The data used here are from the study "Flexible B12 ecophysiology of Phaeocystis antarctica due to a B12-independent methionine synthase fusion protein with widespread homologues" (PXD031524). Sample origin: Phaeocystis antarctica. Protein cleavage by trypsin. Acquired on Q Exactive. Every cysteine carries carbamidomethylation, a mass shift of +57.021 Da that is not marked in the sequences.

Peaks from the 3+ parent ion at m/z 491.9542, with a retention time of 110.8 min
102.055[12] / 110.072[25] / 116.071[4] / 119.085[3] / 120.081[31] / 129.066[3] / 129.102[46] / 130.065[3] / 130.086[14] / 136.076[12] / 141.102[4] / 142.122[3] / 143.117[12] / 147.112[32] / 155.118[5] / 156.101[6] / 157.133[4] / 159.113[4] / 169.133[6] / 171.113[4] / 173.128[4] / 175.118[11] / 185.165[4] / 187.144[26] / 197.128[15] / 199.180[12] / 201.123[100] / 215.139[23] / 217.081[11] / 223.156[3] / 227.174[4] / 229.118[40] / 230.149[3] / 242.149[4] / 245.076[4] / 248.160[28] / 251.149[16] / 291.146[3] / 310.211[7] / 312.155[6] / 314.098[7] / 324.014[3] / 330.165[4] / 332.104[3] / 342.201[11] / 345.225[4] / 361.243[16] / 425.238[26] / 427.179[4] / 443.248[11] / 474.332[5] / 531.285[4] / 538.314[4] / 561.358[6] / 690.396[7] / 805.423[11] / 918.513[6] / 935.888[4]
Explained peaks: 147.112 is y1+ +K, 248.160 is y2+ +T, 361.243 is y3+ +I, 474.332 is y4+ +L, 561.358 is y5+ +S, 690.396 is y6+ +E, 805.423 is y7+ +D, 918.513 is y8+ +L, 229.118 is b2+ +DI, 342.201 is b3+ +L, 443.248 is b4+ +T, 129.102 is y1-H2O+, 130.086 is y1-NH3+, 230.149 is y2-H2O+, 116.071 is y2-NH3++, 425.238 is b4-H2O+, 201.123 is a2+, 187.144 is int. LT-CO, 197.128 is int. LT-H2O, 199.180 is int. IL-CO, 215.139 is int. LT, 217.081 is int. ES, 227.174 is int. IL, 245.076 is int. DE, 312.155 is int. ESL-H2O, 330.165 is int. ESL, 102.055 is imm. E
Best hit: DILTLLDESLITK (near certain)
PTMs: none
Molecular formula: C66H116N14O23
Theoretical neutral mass: 1472.8338 Da
Mass error: +4.7 ppm
Matched intensity: 69%
Bonds covered: 11 of 12
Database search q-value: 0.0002
From protein: 14-3-3 domain-containing protein (PANT1444_LOCUS8585, A0A7S0HLR5)
Protein positions: 91-103
Organism: Phaeocystis antarctica
Observed mass: 1472.841 Da
Residues the ladder does not order: D1-I2